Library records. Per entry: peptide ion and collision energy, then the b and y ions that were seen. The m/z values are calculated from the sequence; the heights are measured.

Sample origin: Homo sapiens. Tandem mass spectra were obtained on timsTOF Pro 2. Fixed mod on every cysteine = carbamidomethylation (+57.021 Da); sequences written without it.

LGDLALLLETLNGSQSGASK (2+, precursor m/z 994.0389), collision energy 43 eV
- 1404.733:45 y14
- 1291.649:76 y13
- 1178.565:61 y12
- 1049.522:46 y11
- 948.474:47 y10
- 938.556:35 b9
- 835.390:29 y9
- 809.513:18 b8
- 696.429:24 b7
- 583.345:50 b6
- 470.261:100 b5
- 449.235:57 y5
- 362.203:62 y4

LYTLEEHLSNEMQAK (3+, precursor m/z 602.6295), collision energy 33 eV
- 1186.552:16 y10
- 1057.510:33 y9
- 920.451:38 y8
- 846.898:8 y14(2+)
- 807.367:25 y7
- 765.367:81 y13(2+)
- 720.334:61 y6
- 714.843:75 y12(2+)
- 658.301:56 y11(2+)
- 606.292:8 y5
- 593.780:80 y10(2+)
- 529.258:53 y9(2+)
- 491.286:57 b4
- 477.249:100 y4
- 346.208:64 y3

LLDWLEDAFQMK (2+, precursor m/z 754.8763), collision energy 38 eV
- 1282.577:15 y10
- 1167.550:16 y9
- 1103.541:43 b9
- 981.471:73 y8
- 885.435:45 b7
- 868.387:35 y7
- 739.344:100 y6
- 641.366:49 b5
- 624.317:45 y5
- 553.280:48 y4
- 406.212:33 y3

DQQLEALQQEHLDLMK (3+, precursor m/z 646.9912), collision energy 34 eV
- 1254.651:46 y10
- 1141.567:31 y9
- 1013.508:41 y8
- 885.450:44 y7
- 831.410:84 b14(2+)
- 784.411:59 y13(2+)
- 756.407:59 y6
- 727.869:89 y12(2+)
- 663.348:100 y11(2+)
- 627.829:59 y10(2+)
- 619.348:54 y5
- 614.278:72 b5
- 571.287:61 y9(2+)
- 506.264:59 y4
- 485.235:76 b4
- 391.237:70 y3
- 372.151:65 b3
- 278.153:53 y2
- 244.093:39 b2

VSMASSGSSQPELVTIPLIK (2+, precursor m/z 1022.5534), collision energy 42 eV
- 1481.857:30 y14
- 1261.573:9 b13
- 1250.772:11 y11
- 1122.713:100 y10
- 922.393:45 b10
- 896.618:72 y8
- 783.534:60 y7
- 707.303:25 b8
- 684.465:9 y6
- 620.271:27 b7
- 583.418:30 y5
- 476.217:68 b5
- 470.334:47 y4
- 389.185:61 b4

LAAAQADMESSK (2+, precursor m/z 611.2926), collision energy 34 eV
- 1108.494:65 y11
- 1037.457:77 y10
- 966.420:63 y9
- 895.383:72 y8
- 767.324:58 y7
- 696.287:40 y6
- 581.260:73 y5
- 450.219:51 y4
- 256.166:100 b3

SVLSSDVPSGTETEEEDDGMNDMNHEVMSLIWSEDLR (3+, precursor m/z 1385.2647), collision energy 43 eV
- 1562.644:100 y26(2+)
- 1403.551:39 b26(2+)
- 1139.008:54 y19(2+)
- 805.384:35 y6
- 688.351:37 b7
- 619.305:42 y5
- 589.283:38 b6